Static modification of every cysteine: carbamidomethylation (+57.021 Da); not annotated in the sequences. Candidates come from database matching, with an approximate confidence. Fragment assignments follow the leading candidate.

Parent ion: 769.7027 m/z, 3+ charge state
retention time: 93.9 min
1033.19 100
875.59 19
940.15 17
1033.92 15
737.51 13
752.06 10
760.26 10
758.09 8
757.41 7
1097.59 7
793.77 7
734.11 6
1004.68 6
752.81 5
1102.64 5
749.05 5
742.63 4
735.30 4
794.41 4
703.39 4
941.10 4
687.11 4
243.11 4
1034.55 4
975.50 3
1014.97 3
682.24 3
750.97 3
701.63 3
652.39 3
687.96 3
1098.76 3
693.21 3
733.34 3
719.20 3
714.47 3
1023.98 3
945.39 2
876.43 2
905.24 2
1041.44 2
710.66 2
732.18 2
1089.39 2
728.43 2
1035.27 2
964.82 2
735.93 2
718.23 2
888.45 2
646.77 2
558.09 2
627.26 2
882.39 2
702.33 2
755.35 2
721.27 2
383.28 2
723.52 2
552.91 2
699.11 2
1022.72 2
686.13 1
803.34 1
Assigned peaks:
  243.11 b2
  652.39 y11^2
  682.24 y6
  703.39 b6-H2O
  737.51 y13^2
  875.59 y15^2
  940.15 y16^2
  1033.19 y18^2
  1097.59 y19^2
What it could be: {"LEGEEYLAVVDEFMEAVHAR": 0.99}
Calculated mass: 2306.0889 Da
Precursor mass error: -1.1 ppm
Order not shown by the fragments: G3-E4, Y6-L7, A8-V9, V10-M14, E15-R20

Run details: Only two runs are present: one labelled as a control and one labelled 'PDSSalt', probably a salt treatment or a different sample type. The proteins had been digested by trypsin. The technique used to fragment the peptides was CID. Fragment m/z values are accurate only to about 0.5.